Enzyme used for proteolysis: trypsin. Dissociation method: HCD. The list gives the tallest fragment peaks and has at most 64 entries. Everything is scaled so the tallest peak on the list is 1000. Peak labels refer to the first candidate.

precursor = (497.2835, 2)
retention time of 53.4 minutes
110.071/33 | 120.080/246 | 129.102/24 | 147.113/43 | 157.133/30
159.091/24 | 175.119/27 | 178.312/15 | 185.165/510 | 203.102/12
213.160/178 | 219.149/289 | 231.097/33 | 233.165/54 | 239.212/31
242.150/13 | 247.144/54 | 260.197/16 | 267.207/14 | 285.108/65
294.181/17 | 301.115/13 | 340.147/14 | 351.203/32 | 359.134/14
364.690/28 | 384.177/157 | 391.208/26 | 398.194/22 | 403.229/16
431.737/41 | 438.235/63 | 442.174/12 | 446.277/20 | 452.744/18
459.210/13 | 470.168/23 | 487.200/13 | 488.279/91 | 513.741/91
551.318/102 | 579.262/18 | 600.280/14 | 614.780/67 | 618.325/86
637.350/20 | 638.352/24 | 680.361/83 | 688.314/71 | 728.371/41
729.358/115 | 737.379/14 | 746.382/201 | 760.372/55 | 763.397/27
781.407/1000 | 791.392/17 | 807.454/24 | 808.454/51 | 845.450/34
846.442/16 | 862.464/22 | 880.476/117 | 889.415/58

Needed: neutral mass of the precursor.
992.552 Da, from (m/z − 1.00728) × 2.

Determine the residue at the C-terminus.
Lysine [K].

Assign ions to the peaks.
m/z 147.113: y1 +K
m/z 294.181: y2 +F
m/z 351.203: y3 +G
m/z 438.235: y4 +S
m/z 551.318: y5 +L
m/z 680.361: y6 +E
m/z 781.407: y7 +T
m/z 391.208: y7^2
m/z 880.476: y8 +V
m/z 213.160: b2 +LV
m/z 129.102: y1-18
m/z 763.397: y7-18
m/z 862.464: y8-18
m/z 431.737: y8-18^2
m/z 185.165: a2
m/z 488.279: precursor-18^2
m/z 203.102: TE-28 internal
m/z 231.097: TE internal
m/z 120.080: immonium F

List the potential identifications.
LVTELSGFK [near certain, 99%]

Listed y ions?
y1, y2, y3, y4, y5, y6, y7 and y8.

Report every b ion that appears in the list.
b2.